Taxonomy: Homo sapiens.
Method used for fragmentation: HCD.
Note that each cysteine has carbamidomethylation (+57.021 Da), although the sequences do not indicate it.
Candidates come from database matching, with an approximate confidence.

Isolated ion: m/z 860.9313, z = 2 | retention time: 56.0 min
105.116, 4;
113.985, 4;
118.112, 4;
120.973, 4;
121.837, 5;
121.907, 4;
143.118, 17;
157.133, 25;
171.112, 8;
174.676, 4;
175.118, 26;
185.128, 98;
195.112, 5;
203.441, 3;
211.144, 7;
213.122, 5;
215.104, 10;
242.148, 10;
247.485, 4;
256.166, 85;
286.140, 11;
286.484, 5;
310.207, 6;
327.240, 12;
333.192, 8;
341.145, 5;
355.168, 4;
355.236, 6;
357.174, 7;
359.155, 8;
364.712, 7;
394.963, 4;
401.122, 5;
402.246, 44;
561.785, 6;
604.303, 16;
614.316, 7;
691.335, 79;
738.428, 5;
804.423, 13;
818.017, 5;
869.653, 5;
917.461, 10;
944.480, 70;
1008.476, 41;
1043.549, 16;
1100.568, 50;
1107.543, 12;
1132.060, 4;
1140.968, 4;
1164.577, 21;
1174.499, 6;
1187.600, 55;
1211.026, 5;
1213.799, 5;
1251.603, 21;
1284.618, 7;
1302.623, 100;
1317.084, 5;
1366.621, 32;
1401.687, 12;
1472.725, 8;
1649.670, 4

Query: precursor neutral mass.
Applying (m/z − 1.00728) × 2 yields 1719.848 Da.

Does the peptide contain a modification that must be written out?
Yes. Modification list: oxidation on M9.

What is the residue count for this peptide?
It contains 17 residues.

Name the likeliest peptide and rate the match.
LAAVDSGVM[+15.9949]GISSDQVR
Confidence: confident, 99%

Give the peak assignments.
143.118 [int AV-CO] | 157.133 [a2] | 171.112 [int AV] | 175.118 [y1] | 185.128 [b2] | 215.104 [int VD] | 242.148 [int AAV] | 256.166 [b3] | 286.140 [int AVD] | 327.240 [a4] | 355.236 [b4] | 357.174 [int AAVD] | 359.155 [int VDSG] | 402.246 [y3] | 604.303 [y5] | 614.316 [b7] | 691.335 [y6] | 804.423 [y7] | 944.480 [y9-CH4SO] | 1008.476 [y9] | 1043.549 [y10-CH4SO] | 1100.568 [y11-CH4SO] | 1107.543 [y10] | 1164.577 [y11] | 1187.600 [y12-CH4SO] | 1251.603 [y12] | 1302.623 [y13-CH4SO] | 1366.621 [y13] | 1472.725 [y15-CH4SO]

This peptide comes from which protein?
Protein LEG1 homolog (LEG1, Q6P5S2), residues 141 to 157.